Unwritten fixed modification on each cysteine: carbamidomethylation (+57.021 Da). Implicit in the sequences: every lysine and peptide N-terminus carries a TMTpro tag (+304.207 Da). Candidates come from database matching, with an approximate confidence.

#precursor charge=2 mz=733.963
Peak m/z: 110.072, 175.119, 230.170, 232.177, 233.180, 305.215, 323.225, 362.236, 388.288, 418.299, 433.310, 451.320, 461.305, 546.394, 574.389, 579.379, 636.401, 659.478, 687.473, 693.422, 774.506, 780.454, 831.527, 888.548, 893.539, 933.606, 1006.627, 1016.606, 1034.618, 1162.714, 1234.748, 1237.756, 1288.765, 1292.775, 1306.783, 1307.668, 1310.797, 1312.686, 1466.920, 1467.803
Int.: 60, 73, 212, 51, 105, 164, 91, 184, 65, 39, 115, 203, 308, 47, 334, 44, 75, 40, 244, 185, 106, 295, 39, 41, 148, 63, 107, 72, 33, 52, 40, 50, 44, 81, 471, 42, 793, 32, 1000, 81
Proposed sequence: GVLLSGGQK - 0.99
Theoretical neutral mass: 1465.9114 Da
Bonds covered: 8 of 8
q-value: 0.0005
Protein's organism: Python bivittatus
Annotated peaks: cleaved tag (305.215), b1 (362.236), a2 (433.310), y1 (451.320), b2 (461.305), a3 (546.394), b3 (574.389), y2 (579.379), y3 (636.401), a4 (659.478), b4 (687.473), y4 (693.422), b5 (774.506), y5 (780.454), b6 (831.527), b7 (888.548), y6 (893.539), y7 (1006.627), b8 (1016.606), prec (1466.920)

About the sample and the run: Species of origin: Python bivittatus. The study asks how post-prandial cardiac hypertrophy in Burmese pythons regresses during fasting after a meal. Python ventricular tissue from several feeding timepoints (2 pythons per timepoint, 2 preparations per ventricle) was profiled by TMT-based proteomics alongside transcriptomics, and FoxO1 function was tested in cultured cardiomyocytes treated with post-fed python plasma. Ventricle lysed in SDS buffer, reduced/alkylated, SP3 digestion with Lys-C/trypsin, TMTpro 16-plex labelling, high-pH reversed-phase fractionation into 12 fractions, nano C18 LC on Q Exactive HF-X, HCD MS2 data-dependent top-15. Conditions of this sample: material: heart ventricle tissue; mixed: pooled feeding timepoints (TMT multiplex). Enzymatic digestion was performed using trypsin. The data come from Q Exactive HF-X. Fragments with a clear isotope pattern were recalculated as singly charged ions.